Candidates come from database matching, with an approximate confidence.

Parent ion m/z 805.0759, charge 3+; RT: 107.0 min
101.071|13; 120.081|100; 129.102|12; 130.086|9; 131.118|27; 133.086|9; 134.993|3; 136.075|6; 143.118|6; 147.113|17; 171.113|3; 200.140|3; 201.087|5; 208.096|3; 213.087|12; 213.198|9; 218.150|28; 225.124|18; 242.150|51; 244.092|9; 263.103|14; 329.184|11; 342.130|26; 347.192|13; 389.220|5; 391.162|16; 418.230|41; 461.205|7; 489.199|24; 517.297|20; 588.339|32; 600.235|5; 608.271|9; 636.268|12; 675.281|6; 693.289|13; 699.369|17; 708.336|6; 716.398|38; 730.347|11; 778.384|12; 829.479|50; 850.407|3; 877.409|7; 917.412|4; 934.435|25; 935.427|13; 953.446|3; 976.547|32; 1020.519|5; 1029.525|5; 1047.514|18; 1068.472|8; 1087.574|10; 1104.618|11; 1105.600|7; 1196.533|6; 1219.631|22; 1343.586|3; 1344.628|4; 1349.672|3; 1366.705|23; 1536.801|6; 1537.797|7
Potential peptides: {"IQPDEFFGIFDQFLQAVAEAK": "almost certain, 99%"}
Modifications: none | Molecular formula: C114H165N25O33 | Precursor error: +2.4 ppm | Bond coverage: 16 of 20 | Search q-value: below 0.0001 | From protein: Disheveled-associated activator of morphogenesis 1 (Daam1, Q8BPM0) | Protein positions: 966-986 | Species: Mus musculus | Observed mass: 2412.206 Da
Fragment matches: 147.11 y1, 218.15 y2, 347.19 y3, 418.23 y4, 517.30 y5, 588.34 y6, 716.40 y7, 829.48 y8, 976.55 y9, 1104.62 y10, 1219.63 y11, 1366.71 y12, 1536.80 y14, 242.15 b2, 730.35 b6, 877.41 b7, 934.44 b8, 1047.51 b9, 129.10 y1-H2O, 130.09 y1-NH3, 200.14 y2-H2O, 329.18 y3-H2O, 699.37 y7-NH3, 1087.57 y10-NH3, 1349.67 y12-NH3, 225.12 b2-NH3, 917.41 b8-NH3, 143.12 int GI-CO, 171.11 int GI, 201.09 int AE, 213.09 int PD, 244.09 int DQ, 263.10 int FD, 342.13 int PDE, 389.22 int QFL, 391.16 int FDQ, 489.20 int PDEF, 636.27 int PDEFF, 693.29 int PDEFFG, 101.07 immonium Q, 120.08 immonium F, 1537.80 y14 13C

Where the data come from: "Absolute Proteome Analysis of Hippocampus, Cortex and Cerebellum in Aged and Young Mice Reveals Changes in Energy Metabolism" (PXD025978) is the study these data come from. The sample comes from Mus musculus. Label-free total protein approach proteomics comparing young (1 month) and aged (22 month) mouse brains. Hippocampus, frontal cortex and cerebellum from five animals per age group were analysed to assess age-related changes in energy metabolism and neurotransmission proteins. Sample conditions: strain: C57BL/10J; extract: SDS lysate, MED FASP LysC and trypsin digest. Digestion enzyme: trypsin. Precursors were fragmented using HCD; instrument: Q Exactive HF.